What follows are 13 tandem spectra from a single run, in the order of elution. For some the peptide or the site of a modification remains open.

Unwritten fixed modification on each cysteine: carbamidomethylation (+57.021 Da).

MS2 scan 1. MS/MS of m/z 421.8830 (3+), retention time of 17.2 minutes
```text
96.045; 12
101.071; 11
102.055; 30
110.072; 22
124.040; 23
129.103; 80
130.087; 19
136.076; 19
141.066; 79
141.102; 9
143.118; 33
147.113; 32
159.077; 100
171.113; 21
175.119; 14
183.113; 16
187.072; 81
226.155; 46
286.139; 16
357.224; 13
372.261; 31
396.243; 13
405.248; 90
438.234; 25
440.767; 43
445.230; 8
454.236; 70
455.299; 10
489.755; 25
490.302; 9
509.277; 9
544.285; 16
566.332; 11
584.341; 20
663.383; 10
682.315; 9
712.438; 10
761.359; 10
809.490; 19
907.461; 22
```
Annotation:
102.06,imm(E)
129.10,y1-H2O
130.09,y1-NH3
143.12,internal-VA-CO
147.11,y1
159.08,a2
171.11,internal-VA
187.07,b2
226.16,internal-PK
286.14,b3
372.26,y3
405.25,y7-H3PO4++
440.77,y8-H3PO4++
445.23,y7-H2O++
455.30,y4-H3PO4
489.76,y8++
490.30,y9-H3PO4++
584.34,y5-H3PO4
682.32,y5
712.44,y6-H3PO4
761.36,internal-PKET(ph)PK
809.49,y7-H3PO4
907.46,y7
Best match: GEVAPKET(ph)PKK
Estimated confidence: firm
Other contenders: none in contention
Modified residues: phosphorylation on T8
Formula: C52H91N14O20P
Precursor mass error: +0.0 ppm
Observed mass: 1262.627 Da

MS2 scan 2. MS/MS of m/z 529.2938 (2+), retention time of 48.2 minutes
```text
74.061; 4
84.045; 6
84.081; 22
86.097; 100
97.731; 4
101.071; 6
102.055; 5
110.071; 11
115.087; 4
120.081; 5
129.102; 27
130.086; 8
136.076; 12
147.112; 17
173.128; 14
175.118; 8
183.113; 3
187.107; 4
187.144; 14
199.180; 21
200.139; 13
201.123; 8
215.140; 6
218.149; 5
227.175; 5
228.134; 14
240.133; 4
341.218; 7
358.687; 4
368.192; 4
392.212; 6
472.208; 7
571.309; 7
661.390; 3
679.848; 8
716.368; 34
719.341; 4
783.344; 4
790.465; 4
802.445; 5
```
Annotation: nothing assigned
Best match: not identified
Observed mass: 1056.573 Da

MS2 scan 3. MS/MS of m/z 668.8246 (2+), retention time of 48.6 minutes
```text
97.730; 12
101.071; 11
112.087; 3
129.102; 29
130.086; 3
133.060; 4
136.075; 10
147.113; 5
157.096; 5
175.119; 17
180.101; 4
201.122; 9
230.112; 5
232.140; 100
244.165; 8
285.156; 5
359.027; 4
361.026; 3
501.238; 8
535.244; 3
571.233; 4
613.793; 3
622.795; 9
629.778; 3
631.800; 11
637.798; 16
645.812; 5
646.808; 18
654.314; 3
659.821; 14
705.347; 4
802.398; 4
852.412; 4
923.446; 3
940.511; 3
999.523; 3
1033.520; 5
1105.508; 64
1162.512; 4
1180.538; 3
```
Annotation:
101.07,imm(Q)
112.09,imm(R-NH3)
129.10,a2
157.10,b2
175.12,y1
201.12,internal-IS
232.14,y2
285.16,b3
501.24,y5
535.24,b5
571.23,y6-NH3
631.80,y12-NH3++
659.82,p-H2O++
802.40,y8
1105.51,b11
1162.51,b12
1180.54,y11
Best match: GVQVETISPGDGR and a sodium ion in place of a proton (+21.982 Da), position not fixed by the fragments
Estimated confidence: good
Other contenders: none in contention
Observed mass: 1335.635 Da

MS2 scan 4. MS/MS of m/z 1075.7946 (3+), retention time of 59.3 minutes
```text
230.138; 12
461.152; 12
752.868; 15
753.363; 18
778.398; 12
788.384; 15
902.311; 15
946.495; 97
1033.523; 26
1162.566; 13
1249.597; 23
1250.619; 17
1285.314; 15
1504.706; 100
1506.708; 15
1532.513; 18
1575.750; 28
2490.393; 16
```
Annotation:
461.15,b5
752.87,y16++
753.36,y16++ 13C
778.40,y8
788.38,y17++
946.50,y10
1033.52,y11
1162.57,y12
1249.60,y13
1504.71,y16
1532.51,b17-H2O
1575.75,y17
Best match: GEGGCPCESGAGGDASTVAPSASESPAGSSSTLAR picked at isotope +1
Estimated confidence: tentative
Other contenders: none in contention
Observed mass: 3224.362 Da (M+1 peak)

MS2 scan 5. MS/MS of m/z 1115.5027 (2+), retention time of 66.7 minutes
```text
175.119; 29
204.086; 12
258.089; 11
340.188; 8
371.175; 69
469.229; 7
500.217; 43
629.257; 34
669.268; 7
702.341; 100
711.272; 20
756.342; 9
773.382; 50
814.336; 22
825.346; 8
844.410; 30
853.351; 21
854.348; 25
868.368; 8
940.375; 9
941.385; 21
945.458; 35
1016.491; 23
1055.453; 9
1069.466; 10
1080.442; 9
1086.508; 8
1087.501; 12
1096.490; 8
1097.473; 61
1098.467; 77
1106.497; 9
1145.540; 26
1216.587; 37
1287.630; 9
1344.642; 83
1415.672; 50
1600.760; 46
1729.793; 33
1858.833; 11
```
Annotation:
175.12,y1
258.09,b2
340.19,internal-PLE
371.18,b3
469.23,internal-PLEE
500.22,b4
629.26,b5
702.34,y6
756.34,y7-NH3
773.38,y7
814.34,b7
844.41,y8
945.46,y9
1016.49,y10
1106.50,p-NH3++
1145.54,y11
1216.59,y12
1287.63,y13
1344.64,y14
1415.67,y15
1600.76,y17
1729.79,y18
1858.83,y19
Best match: CPLEEGQAGAAEATAAPSVEDR picked at isotope +1
Estimated confidence: good
Other contenders: none in contention
Modified residues: only the fixed ones
Formula: C90H145N27O37S
Observed mass: 2228.991 Da (M+1 peak)

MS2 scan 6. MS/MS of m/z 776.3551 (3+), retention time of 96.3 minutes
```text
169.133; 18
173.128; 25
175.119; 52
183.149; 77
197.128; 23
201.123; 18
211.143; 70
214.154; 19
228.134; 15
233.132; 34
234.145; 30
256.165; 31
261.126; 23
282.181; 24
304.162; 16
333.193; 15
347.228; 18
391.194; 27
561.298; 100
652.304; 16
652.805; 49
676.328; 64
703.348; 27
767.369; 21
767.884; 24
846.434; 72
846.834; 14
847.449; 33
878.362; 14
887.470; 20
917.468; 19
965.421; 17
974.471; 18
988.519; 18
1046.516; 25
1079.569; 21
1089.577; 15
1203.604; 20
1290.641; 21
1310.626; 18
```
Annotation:
175.12,y1
228.13,internal-GLG
304.16,y2
391.19,y3
561.30,y5
676.33,y6
Best match: TNGLGNHANESAHNMTDGLSER picked at isotope +2
Estimated confidence: fair
Other contenders: TN(deam)GLGNHANESAHNMTDGLSER picked at isotope +1, speculative
The 1 Da shift has two readings: isotope or deamidation.
Observed mass: 2326.043 Da (M+2 peak)

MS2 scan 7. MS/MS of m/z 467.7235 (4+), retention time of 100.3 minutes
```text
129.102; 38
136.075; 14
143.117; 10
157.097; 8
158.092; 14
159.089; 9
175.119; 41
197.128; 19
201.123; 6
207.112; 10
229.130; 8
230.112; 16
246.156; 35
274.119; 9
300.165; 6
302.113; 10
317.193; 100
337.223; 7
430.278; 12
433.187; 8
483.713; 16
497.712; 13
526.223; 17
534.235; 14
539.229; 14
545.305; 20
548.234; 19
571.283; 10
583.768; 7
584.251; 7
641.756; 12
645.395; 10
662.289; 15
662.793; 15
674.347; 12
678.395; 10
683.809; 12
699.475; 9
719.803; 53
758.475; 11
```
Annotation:
129.10,a2
157.10,b2
158.09,y1-NH3
175.12,y1
201.12,internal-IS
229.13,y2-NH3
246.16,y2
300.17,y3-NH3
317.19,y3
430.28,y4
545.31,y5
674.35,y6
Best match: GVGIISEGNETVEDIAAR, carrying a potassium ion in place of a proton (+37.956 Da) at an undetermined site
Estimated confidence: tentative
Other contenders: none in contention
Observed mass: 1866.865 Da

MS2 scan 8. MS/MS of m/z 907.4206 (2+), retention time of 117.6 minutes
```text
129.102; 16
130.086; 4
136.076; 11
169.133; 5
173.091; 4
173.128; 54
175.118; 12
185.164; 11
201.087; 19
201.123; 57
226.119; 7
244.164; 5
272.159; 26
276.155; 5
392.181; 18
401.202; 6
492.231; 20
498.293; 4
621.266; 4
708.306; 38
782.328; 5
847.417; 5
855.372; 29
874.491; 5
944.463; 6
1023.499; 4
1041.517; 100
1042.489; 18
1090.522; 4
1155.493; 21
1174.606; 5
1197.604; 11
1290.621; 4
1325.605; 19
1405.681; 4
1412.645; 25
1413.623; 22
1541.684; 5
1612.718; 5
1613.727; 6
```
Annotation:
129.10,y1-H2O
130.09,y1-NH3
173.09,internal-AE-CO
173.13,a2
201.09,internal-AE
201.12,b2
244.16,a3
272.16,b3
276.16,y2
401.20,b4
492.23,y4
621.27,y5
708.31,y6
855.37,y7
1155.49,y9
1325.61,y11
1412.65,y12
1541.68,y13
1612.72,y14
1613.73,y14 13C
Best match: SLAESGLNWFSESEEK picked at isotope +1
Estimated confidence: firm
Other contenders: none in contention
Modified residues: none
Formula: C79H117N19O30
Observed mass: 1812.827 Da (M+1 peak)

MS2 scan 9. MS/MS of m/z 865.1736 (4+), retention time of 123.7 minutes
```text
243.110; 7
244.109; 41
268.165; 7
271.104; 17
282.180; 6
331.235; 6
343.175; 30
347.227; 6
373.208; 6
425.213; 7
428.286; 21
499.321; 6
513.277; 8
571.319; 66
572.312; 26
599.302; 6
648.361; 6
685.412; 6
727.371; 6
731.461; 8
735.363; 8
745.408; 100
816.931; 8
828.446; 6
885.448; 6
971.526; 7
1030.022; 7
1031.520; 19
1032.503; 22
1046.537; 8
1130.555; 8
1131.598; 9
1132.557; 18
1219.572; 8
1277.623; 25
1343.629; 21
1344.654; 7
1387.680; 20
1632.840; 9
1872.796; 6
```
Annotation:
244.11,b2
268.17,internal-LGP
331.24,y3
343.18,b3
373.21,y7++
513.28,b5
599.30,internal-PSTELA
648.36,y6
745.41,y7
1219.57,y22-NH3++
1387.68,y13
Best match: GWVLGPNNYYSFASQQQKPEDSTIPSTELAK picked at isotope +2
Estimated confidence: speculative
Other contenders: GWVLGPN(deam)NYYSFASQQQKPEDSTIPSTELAK picked at isotope +1, speculative; GWVLGPNN(deam)YYSFASQQQKPEDSTIPSTELAK picked at isotope +1, speculative; GWVLGPNNYYSFASQQ(deam)QKPEDSTIPSTELAK picked at isotope +1, speculative
The 1 Da shift has two readings: isotope or deamidation.
Observed mass: 3456.665 Da (M+2 peak)

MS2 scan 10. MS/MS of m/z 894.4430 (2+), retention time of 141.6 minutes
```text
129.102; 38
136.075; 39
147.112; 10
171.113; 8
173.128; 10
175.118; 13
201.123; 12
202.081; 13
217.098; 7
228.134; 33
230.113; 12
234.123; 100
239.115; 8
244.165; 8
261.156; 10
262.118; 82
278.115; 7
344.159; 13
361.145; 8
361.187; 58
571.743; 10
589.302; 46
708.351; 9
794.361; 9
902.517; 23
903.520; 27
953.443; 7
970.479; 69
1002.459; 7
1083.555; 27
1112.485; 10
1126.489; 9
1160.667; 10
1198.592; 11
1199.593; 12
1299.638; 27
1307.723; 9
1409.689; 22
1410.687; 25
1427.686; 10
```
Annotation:
228.13,internal-VQ
230.11,internal-QT
234.12,a2
262.12,b2
278.12,y2
344.16,b3-NH3
361.19,b3
589.30,y5
708.35,y6-H2O
953.44,y8-NH3
970.48,y8
1083.56,y9
1198.59,y10
1199.59,b10
1299.64,y11
1409.69,y12-H2O
1410.69,y12-NH3
1427.69,y12
Best match: NFVQTDLPFHPLTQM
Estimated confidence: firm
Other contenders: none in contention
Modified residues: none
Formula: C82H122N20O23S
Precursor mass error: +0.1 ppm
Observed mass: 1786.871 Da
Specificity: one end was not made by the enzyme

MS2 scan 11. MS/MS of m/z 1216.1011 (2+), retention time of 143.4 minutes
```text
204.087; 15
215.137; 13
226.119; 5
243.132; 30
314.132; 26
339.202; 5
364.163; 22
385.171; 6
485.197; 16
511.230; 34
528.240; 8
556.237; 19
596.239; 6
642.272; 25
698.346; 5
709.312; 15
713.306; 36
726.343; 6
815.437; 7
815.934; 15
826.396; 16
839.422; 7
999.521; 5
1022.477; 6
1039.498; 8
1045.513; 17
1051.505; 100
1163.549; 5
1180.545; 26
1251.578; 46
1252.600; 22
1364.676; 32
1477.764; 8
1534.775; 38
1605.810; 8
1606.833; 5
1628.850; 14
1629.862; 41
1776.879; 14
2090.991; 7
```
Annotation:
215.14,a2
226.12,internal-PQ
243.13,b2
314.13,internal-PTD
339.20,internal-PQI
364.16,y3
485.20,internal-PTDGN
511.23,y4
556.24,internal-PTDGNA
642.27,y5
713.31,y6
826.40,b8
1045.51,y20++
1051.51,y9
1180.55,y10
1251.58,y11
1364.68,y12
1477.76,b15
1534.78,y14
1605.81,b16
1776.88,y17
Best match: LEVPTDGNAGLLAEPQIAMFCGK
Estimated confidence: firm
Other contenders: none in contention
Modified residues: only the fixed ones
Formula: C106H171N27O34S2
Precursor mass error: -1.9 ppm
Observed mass: 2430.188 Da
Specificity: one end was not made by the enzyme

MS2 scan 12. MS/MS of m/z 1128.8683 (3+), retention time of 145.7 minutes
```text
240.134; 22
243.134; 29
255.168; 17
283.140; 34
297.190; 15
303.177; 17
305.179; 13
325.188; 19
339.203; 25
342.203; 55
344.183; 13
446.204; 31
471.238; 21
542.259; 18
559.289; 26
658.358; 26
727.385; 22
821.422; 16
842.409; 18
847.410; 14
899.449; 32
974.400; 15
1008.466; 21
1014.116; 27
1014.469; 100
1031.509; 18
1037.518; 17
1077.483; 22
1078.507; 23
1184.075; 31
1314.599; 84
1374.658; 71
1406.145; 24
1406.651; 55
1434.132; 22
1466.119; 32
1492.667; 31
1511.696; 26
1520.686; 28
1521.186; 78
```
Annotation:
283.14,internal-PGQ
303.18,y2
342.20,b3
344.18,internal-LET
446.20,internal-PGQY
471.24,b4
559.29,internal-PGQYL
658.36,internal-PGQYLV
899.45,y7
1014.47,y8
1077.48,y18++
1406.15,y24++
1406.65,y24++ 13C
1492.67,y12
1521.19,y26++
Best match: DLLETPGQYLVYNGDLVEYDADHM(ox)AQLQR picked at isotope +2
Estimated confidence: good
Other contenders: none in contention
Modified residues: oxidation on M24
Formula: C148H224N38O51S
Observed mass: 3383.583 Da (M+2 peak)

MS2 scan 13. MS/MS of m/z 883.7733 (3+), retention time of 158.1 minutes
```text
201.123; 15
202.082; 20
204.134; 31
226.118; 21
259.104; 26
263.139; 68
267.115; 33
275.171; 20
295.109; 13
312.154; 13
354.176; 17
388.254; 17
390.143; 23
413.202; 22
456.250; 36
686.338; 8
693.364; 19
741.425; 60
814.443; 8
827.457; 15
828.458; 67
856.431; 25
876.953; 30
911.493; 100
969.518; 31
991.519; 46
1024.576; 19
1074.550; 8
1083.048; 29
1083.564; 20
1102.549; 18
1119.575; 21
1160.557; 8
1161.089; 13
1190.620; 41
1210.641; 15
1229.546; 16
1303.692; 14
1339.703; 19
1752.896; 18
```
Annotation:
204.13,y2
267.12,a2
275.17,y3
295.11,b2
354.18,internal-PQQ
388.25,y4
693.36,y13-NH3++
741.43,y7
828.46,y8
991.52,y9
1102.55,y10-NH3
1119.58,y10
1190.62,y11
1229.55,b12-H2O
1303.69,y12
Best match: MYTSSVYGSLASVLAQYSPQQLAGK
Estimated confidence: good
Other contenders: none in contention
Modified residues: none
Formula: C118H185N29O38S
Precursor mass error: -6.6 ppm
Observed mass: 2648.298 Da
Specificity: one end was not made by the enzyme

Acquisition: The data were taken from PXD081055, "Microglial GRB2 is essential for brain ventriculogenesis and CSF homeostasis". organism=Mus musculus. The study asks how loss of the adaptor protein GRB2 in microglia affects brain development and cerebrospinal fluid homeostasis. Whole brains from control (Grb2 fl/fl) mice and hydrocephalic mice with microglia-specific Grb2 deletion (Cx3cr1-Cre Grb2 fl/fl) were compared by label-free proteomics. The sample: material: whole brain; genotype: microglia-specific Grb2 knockout (Cx3cr1-Cre Grb2 fl/fl); health: hydrocephalus. Protease for the digest: trypsin. The mass spectrometer used was Q Exactive Plus, with HCD as the fragmentation method.